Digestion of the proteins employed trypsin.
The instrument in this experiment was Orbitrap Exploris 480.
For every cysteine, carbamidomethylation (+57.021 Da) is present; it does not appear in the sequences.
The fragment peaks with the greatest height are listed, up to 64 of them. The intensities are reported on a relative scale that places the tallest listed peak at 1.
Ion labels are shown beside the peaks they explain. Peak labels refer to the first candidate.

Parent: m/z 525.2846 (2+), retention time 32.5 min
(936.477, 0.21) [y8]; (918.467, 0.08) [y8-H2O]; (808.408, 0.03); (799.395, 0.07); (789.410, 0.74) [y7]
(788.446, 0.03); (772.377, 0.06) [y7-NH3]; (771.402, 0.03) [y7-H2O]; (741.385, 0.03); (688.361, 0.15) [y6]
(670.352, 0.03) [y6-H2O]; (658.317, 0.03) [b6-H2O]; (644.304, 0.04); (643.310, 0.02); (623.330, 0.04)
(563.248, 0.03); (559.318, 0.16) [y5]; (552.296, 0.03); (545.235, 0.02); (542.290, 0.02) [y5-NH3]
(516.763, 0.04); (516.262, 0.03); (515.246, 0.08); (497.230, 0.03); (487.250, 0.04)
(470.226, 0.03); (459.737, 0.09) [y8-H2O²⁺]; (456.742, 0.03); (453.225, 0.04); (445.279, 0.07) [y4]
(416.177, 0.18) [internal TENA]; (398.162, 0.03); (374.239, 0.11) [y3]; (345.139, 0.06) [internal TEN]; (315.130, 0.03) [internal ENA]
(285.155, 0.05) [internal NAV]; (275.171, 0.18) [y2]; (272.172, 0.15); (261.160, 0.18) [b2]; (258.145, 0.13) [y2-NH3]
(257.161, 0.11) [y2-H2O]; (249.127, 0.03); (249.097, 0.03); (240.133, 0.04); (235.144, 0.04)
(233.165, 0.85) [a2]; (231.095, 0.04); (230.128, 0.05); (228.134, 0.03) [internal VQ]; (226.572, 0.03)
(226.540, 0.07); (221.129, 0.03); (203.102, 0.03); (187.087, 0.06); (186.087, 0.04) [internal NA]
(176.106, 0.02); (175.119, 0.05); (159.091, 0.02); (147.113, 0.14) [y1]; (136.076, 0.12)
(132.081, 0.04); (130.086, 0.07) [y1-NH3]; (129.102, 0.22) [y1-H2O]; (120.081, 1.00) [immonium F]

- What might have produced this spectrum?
  LFTENAVQK - confident

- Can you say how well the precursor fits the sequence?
  The theoretical m/z is 525.2849, which gives an error of -0.6 ppm.

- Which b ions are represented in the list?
  b2.

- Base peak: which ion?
  You are looking at immonium F at m/z 120.081, which corresponds to the immonium ion of phenylalanine.

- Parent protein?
  PASTA domain-containing protein (Ferpe_1940, H9UEP6), residues 110 to 118.